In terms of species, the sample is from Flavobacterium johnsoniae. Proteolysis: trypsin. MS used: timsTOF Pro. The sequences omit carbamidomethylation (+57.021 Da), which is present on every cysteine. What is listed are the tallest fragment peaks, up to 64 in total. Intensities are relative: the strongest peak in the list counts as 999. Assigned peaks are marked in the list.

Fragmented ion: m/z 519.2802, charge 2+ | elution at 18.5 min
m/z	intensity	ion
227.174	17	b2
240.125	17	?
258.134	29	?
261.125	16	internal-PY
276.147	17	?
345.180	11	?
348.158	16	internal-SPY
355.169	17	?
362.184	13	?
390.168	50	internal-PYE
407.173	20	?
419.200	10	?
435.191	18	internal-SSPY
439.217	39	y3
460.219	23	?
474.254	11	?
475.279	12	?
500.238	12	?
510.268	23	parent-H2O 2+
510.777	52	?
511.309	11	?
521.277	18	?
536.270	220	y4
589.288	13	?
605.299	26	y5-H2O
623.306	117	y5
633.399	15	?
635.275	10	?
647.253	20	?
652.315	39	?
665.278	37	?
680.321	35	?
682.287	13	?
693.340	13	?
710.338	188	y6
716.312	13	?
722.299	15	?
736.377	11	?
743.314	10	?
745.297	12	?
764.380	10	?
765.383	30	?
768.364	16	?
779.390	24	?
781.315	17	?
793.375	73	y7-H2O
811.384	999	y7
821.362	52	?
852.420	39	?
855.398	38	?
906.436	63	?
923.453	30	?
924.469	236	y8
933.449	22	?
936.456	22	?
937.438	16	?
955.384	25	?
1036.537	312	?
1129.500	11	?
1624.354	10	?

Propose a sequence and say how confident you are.
IITSSPYEK
Probability: 99%

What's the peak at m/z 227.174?
The ion b2 gives the peak at m/z 227.174; it corresponds to the first 2 residues (II), charge 1+.